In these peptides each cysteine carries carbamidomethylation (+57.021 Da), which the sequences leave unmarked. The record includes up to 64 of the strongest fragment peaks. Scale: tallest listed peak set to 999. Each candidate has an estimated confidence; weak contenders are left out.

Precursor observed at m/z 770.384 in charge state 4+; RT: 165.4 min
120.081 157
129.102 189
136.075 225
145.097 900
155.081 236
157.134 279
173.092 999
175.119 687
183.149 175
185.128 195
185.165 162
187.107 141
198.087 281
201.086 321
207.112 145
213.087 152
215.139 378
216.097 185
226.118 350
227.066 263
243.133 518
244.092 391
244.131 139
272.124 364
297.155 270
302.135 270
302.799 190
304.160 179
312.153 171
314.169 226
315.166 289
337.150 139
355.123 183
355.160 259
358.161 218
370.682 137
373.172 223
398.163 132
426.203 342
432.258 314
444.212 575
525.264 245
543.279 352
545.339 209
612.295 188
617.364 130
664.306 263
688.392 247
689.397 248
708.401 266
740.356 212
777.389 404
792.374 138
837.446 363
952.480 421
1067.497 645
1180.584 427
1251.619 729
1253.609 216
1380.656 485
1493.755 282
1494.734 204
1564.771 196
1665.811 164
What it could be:
  TAEAAVQSVIEDQATALEALDDEYLKER, probability 0.99
Mods: none | Molecular formula: C131H212N34O51 | Theoretical neutral mass: 3077.5041 Da | Matched intensity: 75% | Bond coverage: 19 of 27 | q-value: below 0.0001 | Taxon: Proteus mirabilis | Precursor neutral mass: 3077.507 Da | Order not shown by the fragments: T1-A2, Q7-A14
What each peak is: y1 = 175.119; y2 = 304.160; y3 = 432.258; y4 = 545.339; y5 = 708.401; y6 = 837.446; y7 = 952.480; y8 = 1067.497; y9 = 1180.584; y10 = 1251.619; y11 = 1380.656; y12 = 1493.755; y13 = 1564.771; y14 = 1665.811; b2 = 173.092; b3 = 302.135; b4 = 373.172; b5 = 444.212; b6 = 543.279; b2-H2O = 155.081; b4-H2O = 355.160; b5-H2O = 426.203; b6-H2O = 525.264; b8-H2O = 740.356; a2 = 145.097; internal-AL-CO = 157.134; internal-AL = 185.128; internal-SV = 187.107; internal-QS-H2O = 198.087; internal-AE = 201.086; internal-IE-CO = 215.139; internal-QS = 216.097; internal-IE = 243.133; internal-DQ = 244.092; internal-AEA = 272.124; internal-VQS-H2O = 297.155; internal-ALE = 314.169; internal-VQS = 315.166; internal-IED = 358.161; imm(Y) = 136.075

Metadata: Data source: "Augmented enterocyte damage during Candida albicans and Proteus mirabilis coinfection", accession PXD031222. Species in the dataset: Candida albicans and Proteus mirabilis HI4320. Conditions of this sample: strain: HI4320; medium: KBM cell culture medium; treatment: none (unconditioned medium); time: 5 h. The digest was prepared with trypsin. The mass spectrometer used for acquisition was Q Exactive HF.